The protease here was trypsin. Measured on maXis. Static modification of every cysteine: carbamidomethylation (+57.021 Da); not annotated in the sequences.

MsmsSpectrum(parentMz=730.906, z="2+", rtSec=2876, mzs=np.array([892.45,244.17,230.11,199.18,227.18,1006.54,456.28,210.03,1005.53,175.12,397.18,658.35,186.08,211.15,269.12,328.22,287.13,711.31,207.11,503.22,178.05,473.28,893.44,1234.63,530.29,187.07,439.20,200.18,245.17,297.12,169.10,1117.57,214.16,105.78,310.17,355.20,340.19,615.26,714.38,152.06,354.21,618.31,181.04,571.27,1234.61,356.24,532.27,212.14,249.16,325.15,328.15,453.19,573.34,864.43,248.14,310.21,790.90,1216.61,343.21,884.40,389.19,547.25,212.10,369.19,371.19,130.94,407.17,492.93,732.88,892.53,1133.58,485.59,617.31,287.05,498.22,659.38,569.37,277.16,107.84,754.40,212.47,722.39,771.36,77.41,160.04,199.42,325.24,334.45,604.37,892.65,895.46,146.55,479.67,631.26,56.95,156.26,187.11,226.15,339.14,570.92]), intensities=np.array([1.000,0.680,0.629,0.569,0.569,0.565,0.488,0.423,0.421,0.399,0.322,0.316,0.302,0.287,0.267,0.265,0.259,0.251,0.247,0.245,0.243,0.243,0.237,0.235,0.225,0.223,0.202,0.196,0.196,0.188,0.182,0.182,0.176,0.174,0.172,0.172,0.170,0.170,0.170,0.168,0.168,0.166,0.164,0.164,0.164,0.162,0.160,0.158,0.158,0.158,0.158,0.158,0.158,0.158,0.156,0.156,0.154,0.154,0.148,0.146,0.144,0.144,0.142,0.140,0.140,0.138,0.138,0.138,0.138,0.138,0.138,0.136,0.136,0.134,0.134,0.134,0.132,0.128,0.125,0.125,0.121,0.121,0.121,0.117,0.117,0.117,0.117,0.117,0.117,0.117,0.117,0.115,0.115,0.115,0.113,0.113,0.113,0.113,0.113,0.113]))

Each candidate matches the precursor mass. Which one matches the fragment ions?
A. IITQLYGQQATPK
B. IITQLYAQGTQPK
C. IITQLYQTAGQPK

B; IITQLYAQGTQPK. Matched ions (b and y): 9 for A, 12 for B and 9 for C.

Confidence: 99%
Labelled peaks: y2 (244.17), y4 (473.28), y5 (530.29), y6 (658.35), y8 (892.45), y9 (1005.53), y10 (1133.58), y11 (1234.63), b2 (227.18), b3 (328.22), b4 (456.28), b5 (569.37), y3-H2O (354.21), y3-NH3 (355.20), y11-H2O (1216.61), b3-H2O (310.21), a2 (199.18), parent-NH3^2 (722.39), QGT-H2O internal (269.12), QGT internal (287.13)